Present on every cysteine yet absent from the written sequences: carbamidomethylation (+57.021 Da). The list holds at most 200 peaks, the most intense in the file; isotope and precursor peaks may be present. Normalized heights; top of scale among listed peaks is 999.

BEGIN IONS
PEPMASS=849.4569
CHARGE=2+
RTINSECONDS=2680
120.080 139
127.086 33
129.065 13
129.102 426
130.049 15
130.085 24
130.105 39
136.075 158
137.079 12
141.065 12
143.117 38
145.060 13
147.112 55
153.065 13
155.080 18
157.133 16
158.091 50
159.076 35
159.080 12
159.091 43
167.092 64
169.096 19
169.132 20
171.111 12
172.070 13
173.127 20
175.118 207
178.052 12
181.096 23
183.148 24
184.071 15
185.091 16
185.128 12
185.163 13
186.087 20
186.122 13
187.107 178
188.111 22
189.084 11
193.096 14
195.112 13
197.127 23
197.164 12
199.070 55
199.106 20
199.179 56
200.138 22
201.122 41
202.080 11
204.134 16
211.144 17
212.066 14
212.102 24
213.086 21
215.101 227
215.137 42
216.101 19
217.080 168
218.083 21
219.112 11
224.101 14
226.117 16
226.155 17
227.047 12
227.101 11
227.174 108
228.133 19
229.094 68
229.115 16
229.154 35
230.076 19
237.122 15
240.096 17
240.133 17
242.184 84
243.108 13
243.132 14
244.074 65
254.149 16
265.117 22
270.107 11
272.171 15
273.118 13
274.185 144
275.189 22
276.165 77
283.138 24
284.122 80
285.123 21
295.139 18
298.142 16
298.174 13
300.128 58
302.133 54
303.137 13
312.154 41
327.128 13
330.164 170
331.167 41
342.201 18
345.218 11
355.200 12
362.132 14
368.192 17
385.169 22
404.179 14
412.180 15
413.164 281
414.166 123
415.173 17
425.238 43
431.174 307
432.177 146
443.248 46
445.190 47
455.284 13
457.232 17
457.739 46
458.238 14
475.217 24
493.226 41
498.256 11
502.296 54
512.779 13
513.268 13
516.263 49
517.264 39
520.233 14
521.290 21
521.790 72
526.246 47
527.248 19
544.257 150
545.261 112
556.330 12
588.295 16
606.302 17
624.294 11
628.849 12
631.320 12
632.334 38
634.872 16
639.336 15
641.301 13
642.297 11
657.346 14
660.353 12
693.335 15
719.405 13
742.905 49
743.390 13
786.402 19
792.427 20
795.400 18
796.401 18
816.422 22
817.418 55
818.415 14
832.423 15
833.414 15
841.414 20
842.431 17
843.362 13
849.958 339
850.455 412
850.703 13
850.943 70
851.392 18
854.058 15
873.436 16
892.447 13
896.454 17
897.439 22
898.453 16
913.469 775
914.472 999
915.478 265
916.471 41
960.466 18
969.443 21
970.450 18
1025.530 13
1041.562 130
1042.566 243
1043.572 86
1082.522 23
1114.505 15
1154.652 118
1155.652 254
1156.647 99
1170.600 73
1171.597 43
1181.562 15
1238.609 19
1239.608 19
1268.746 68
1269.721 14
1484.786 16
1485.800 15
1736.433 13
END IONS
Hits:
  DVSEILKPGQEVEVR 0.99
Theoretical neutral mass: 1696.8996 Da | Explained intensity: 34% | Bond coverage: 10 of 14 | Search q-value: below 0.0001 | Organism: Phaeodactylum tricornutum | Observed mass: 1696.899 Da
Peaks accounted for: 158.091 y1-NH3, 175.118 y1, 187.107 a2, 188.111 a2 M+1, 215.101 b2, 274.185 y2, 275.189 y2 M+1, 283.138 int PGQ, 284.122 b3-H2O, 285.123 b3-H2O M+1, 302.133 b3, 303.137 b3 M+1, 312.154 int SEI-H2O, 330.164 int SEI, 331.167 int SEI M+1, 412.180 int PGQE, 413.164 b4-H2O, 414.166 b4-H2O M+1, 415.173 b4-H2O M+2, 431.174 b4, 432.177 b4 M+1, 443.248 int SEIL, 502.296 y4, 516.263 a5, 521.290 y9++, 526.246 b5-H2O, 527.248 b5-H2O M+1, 544.257 b5, 545.261 b5 M+1, 639.336 b6-H2O, 657.346 b6, 816.422 y7, 913.469 y8, 1041.562 y9, 1154.652 y10

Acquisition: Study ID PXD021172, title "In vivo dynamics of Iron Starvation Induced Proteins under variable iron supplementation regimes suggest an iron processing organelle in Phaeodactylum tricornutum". The sample comes from Phaeodactylum tricornutum. Cells grown in Mf medium, then 3 days iron-deficient ± 1 µM Ga(III)-DFCH; sonication with digitonin, acetone precipitation, trypsin digestion, ZipTip desalting; nanoLC C18 50 cm, 2 h gradient, Q Exactive Plus, HCD Top20 DDA. Sample details: material: cells. Proteins were digested with trypsin. Analysis was carried out on Q Exactive Plus.